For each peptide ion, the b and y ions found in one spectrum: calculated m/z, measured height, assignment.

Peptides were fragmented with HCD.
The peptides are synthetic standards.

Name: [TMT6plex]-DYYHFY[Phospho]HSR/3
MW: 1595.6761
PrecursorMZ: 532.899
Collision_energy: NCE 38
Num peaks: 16
175.119 39 y1
262.151 11 y2
345.197 28 b1
395.158 14 y5²⁺
399.210 18 y3
404.695 30 b4²⁺
463.687 20 y6²⁺
478.229 5 b5²⁺
508.260 55 b2
599.744 8 b6²⁺
626.750 4 y8²⁺
642.240 42 y4
671.324 100 b3
789.308 58 y5
808.383 12 b4
926.367 11 y6

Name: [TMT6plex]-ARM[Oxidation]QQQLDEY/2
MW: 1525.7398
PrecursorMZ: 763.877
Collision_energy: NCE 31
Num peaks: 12
182.081 10 y1
301.207 6 b1
311.124 6 y2
426.151 6 y3
430.734 10 b5²⁺
457.308 6 b2
494.763 29 b6²⁺
551.305 17 b7²⁺
608.819 100 b8²⁺
673.340 58 b9²⁺
988.520 4 b6
1216.631 4 b8

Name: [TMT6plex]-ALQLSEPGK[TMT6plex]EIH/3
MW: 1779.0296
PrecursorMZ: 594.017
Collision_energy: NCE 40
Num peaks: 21
156.077 100 y1
269.161 10 y2
301.207 32 b1
378.234 1 y4²⁺
398.203 2 y3
406.745 3 y5²⁺
414.291 56 b2
455.271 18 y6²⁺
542.350 99 b3
655.434 33 b4
691.924 13 b9²⁺
742.466 38 b5
755.461 9 y4
756.445 22 b10²⁺
812.483 8 y5
812.987 2 b11²⁺
871.509 17 b6
909.536 23 y6
1025.583 1 b8
1125.610 3 y8
1238.694 1 y9

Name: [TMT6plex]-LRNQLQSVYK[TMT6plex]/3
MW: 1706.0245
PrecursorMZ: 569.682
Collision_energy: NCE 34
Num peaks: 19
250.181 6 b2²⁺
270.173 7 y2²⁺
307.203 12 b3²⁺
343.254 7 b1
363.223 5 y4²⁺
371.232 20 b4²⁺
376.276 61 y1
427.774 15 b5²⁺
491.803 56 b6²⁺
535.319 48 b7²⁺
539.339 100 y2
584.854 25 b8²⁺
613.398 6 b3
638.407 30 y3
666.385 13 b9²⁺
725.440 70 y4
853.498 16 y5
966.582 6 y6
1168.700 4 b8

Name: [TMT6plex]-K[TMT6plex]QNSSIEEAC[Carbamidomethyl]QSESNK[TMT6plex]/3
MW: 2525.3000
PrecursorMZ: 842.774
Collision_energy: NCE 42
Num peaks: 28
294.218 4 b1²⁺
358.247 8 b2²⁺
376.276 35 y1
415.268 22 b3²⁺
458.784 38 b4²⁺
490.319 27 y2
502.300 100 b5²⁺
558.843 34 b6²⁺
577.351 54 y3
587.428 18 b1
623.364 78 b7²⁺
687.885 68 b8²⁺
706.393 23 y4
715.487 6 b2
723.404 17 b9²⁺
793.425 44 y5
803.419 5 b10²⁺
829.530 7 b3
867.448 2 b11²⁺
916.562 9 b4
921.484 10 y6
1003.594 13 b5
1081.515 9 y7
1116.678 6 b6
1152.552 4 y8
1245.720 7 b7
1281.594 3 y9
1374.763 7 b8

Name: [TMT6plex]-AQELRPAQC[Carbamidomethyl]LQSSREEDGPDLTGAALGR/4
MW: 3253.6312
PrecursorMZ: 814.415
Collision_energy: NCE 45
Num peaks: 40
175.119 52 y1
232.140 16 y2
301.207 29 b1
345.224 10 y3
414.250 14 b5²⁺
416.262 13 y4
429.266 37 b2
487.299 9 y5
498.295 5 b7²⁺
544.320 39 y6
558.308 78 b3
562.325 16 b8²⁺
618.998 5 b14³⁺
642.340 26 b9²⁺
645.368 39 y7
671.393 24 b4
698.882 14 b10²⁺
705.027 8 b16³⁺
743.369 37 b17³⁺
758.452 85 y8
762.376 10 b18³⁺
762.911 23 b11²⁺
806.427 11 b12²⁺
833.069 47 b20³⁺
849.943 8 b13²⁺
873.479 17 y9
904.447 5 b22³⁺
923.454 10 b23³⁺
929.948 3 y18²⁺
970.532 21 y10
986.490 5 y19²⁺
992.515 5 b15²⁺
1027.553 100 y11
1066.505 5 y20²⁺
1114.550 8 b17²⁺
1142.580 13 y12
1214.580 14 y23²⁺
1249.101 4 b20²⁺
1271.623 7 y13
1400.665 4 y14